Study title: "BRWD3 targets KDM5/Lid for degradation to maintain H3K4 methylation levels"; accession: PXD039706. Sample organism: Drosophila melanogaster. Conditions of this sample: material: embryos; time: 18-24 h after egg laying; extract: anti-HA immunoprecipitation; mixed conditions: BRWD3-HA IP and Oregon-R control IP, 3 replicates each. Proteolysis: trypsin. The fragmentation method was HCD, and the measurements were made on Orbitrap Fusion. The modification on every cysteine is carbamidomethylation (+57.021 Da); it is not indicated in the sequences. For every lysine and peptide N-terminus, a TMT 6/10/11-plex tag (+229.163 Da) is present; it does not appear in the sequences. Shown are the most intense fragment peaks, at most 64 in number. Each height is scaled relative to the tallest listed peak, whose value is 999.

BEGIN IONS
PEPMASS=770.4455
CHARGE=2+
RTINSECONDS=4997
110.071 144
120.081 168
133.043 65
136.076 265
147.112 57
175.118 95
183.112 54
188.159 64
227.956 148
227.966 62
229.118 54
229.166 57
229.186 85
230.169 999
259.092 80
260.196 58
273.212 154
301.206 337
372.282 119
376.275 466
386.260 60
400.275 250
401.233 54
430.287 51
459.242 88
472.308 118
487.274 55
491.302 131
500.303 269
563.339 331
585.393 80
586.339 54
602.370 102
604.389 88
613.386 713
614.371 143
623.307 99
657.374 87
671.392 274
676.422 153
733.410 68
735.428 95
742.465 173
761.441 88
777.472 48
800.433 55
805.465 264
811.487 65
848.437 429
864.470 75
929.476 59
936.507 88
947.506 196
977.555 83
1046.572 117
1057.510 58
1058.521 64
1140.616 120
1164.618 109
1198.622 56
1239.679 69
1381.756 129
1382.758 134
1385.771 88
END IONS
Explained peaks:
mz,ion
376.275,y1
491.302,y2
604.389,y3
735.428,y4
864.470,y5
977.555,y6
1140.616,y7
1239.679,y8
301.206,b1
400.275,b2
563.339,b3
676.422,b4
805.465,b5
936.507,b6
1164.618,b8
273.212,a1
372.282,a2
777.472,a5
761.441,precursor-H2O^2
136.076,immonium Y
230.169,intact tag
Best candidate: AVYLEMLDK
Confidence in the match: very strong
Mods: only the fixed ones; Theoretical neutral mass: 1538.8784 Da; Share of listed intensity explained: 46%; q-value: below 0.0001; Protein match: Protein MON2 homolog (mon2, Q9VLT1); Protein positions: 453-461; Species: Drosophila melanogaster; Stretches of unproven order: none